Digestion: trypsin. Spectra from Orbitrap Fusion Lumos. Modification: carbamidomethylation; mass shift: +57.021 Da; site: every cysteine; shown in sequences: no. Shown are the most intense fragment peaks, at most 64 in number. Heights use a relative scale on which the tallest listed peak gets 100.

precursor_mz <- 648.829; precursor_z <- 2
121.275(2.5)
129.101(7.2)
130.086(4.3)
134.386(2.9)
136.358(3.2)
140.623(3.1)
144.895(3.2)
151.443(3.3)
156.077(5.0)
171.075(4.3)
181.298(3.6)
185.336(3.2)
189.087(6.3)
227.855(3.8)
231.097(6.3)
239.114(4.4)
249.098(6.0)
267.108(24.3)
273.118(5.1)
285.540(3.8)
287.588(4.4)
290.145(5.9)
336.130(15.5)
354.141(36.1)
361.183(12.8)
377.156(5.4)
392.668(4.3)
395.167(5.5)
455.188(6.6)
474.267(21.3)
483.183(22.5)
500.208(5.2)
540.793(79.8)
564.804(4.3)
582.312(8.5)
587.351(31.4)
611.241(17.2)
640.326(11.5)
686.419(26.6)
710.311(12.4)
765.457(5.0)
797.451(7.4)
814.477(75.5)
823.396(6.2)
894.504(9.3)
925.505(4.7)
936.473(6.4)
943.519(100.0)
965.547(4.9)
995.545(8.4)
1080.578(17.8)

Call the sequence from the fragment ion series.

Converting the precursor at m/z 648.829 (2+) to neutral mass gives 1295.643 Da.

y ladder (C-terminus first), start = water + proton (19.018):
y2 290.145: +271.127 = a gap, perhaps D + R
y3 361.183: +71.038 = A
y4 474.267: +113.084 = L/I
y5 587.351: +113.084 = L/I
y6 686.419: +99.068 = V
y7 814.477: +128.058 = Q
y8 943.519: +129.042 = E
y9 1080.578: +137.059 = H
From the final y ion to the whole peptide (MH+): 216.07 = a gap, perhaps D + T, or E + S

b ions read from the N-terminal end; the starting point is a proton (1.007):
b? 354.141: +353.134 = an unread stretch
b? 483.183: +129.042 = E
b? 611.241: +128.058 = Q
b? 710.311: +99.070 = V
b? 823.396: +113.085 = L/I
b? 936.473: +113.077 = L/I
MH+ - H2O - last b ion: 342.17 = a gap, perhaps R + W

The steps fix <gap 216.07>HEQVLLA<gap 271.127>, where a mass stands for residues that they leave open. Each L may be isoleucine.

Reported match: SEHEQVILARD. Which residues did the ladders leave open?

Gap 216.07 -> SE (216.075)
Gap 271.127 -> RD (271.128)
Calculated mass 1295.647 Da; observed 1295.643 Da.

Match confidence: 0.99
Labelled peaks: y(8) = 943.519, y(9) 2+ = 540.793, y(7) = 814.477, b(3) = 354.141, y(5) = 587.351, y(6) = 686.419, int EH = 267.108, b(4) = 483.183, y(4) = 474.267, y(9) = 1080.578, b(5) = 611.241, b(3)-H2O = 336.130, y(3) = 361.183, b(6) = 710.311, b(10) 2+ = 582.312, y(7)-NH3 = 797.451, a(4) = 455.188, b(8) = 936.473, a(2) = 189.087, b(7) = 823.396, int EH-H2O = 249.098, y(2) = 290.145, int HEQ = 395.167, int HEQ-H2O = 377.156, y(2)-NH3 = 273.118, y(8)-H2O = 925.505, int EH-CO = 239.114